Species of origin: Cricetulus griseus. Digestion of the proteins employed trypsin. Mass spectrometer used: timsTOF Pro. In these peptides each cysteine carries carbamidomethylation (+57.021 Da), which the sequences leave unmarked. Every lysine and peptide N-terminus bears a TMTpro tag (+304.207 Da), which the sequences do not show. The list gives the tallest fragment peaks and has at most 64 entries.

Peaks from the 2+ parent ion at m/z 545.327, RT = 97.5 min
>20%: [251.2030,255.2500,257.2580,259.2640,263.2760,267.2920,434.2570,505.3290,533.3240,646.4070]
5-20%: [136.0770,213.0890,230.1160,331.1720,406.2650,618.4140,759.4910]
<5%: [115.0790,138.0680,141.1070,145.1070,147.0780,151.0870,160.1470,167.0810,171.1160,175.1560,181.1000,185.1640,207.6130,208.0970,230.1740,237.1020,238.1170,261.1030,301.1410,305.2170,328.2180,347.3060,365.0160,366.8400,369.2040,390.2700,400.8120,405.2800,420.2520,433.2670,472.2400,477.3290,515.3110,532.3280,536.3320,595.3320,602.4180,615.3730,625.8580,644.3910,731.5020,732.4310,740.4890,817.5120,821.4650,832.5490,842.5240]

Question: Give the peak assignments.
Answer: 230.1160: y2, 434.2570: b1, 533.3240: b2, 646.4070: b3, 759.4910: b4, 213.0890: y2-17, 515.3110: b2-18, 842.5240: b5-18, 406.2650: a1, 505.3290: a2, 618.4140: a3, 731.5020: a4

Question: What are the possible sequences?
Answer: EVIITPN
Confidence in the match: 90%